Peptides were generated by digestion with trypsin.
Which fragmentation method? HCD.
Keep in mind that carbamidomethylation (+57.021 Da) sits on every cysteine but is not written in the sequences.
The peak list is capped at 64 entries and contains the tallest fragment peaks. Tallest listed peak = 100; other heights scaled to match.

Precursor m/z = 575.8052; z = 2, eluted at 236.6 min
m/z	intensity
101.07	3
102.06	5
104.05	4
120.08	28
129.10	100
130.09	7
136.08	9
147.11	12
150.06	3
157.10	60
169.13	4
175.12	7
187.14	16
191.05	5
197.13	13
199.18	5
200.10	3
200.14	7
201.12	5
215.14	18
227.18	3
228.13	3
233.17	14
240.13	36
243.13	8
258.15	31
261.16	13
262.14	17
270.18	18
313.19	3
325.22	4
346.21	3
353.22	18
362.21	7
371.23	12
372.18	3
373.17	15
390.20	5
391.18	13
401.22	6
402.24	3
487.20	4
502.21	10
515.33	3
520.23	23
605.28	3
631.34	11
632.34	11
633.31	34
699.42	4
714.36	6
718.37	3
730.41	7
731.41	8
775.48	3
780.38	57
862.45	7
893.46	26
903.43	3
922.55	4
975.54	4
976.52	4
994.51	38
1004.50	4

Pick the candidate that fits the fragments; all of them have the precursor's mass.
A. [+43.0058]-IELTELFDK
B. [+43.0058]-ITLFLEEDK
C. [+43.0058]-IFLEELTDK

B - [+43.0058]-ITLFLEEDK.

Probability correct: 99%
Assignments: 147.11 is y1 | 262.14 is y2 | 391.18 is y3 | 520.23 is y4 | 633.31 is y5 | 780.38 is y6 | 893.46 is y7 | 994.51 is y8 | 157.10 is b1 | 258.15 is b2 | 371.23 is b3 | 1004.50 is b8 | 130.09 is y1-NH3 | 373.17 is y3-H2O | 502.21 is y4-H2O | 240.13 is b2-H2O | 353.22 is b3-H2O | 129.10 is a1 | 187.14 is internal TL-CO | 197.13 is internal TL-H2O | 215.14 is internal TL | 233.17 is internal LF-CO | 243.13 is internal LE | 261.16 is internal LF | 362.21 is internal TLF | 390.20 is internal FLE | 487.20 is internal LEED | 102.06 is imm E | 120.08 is imm F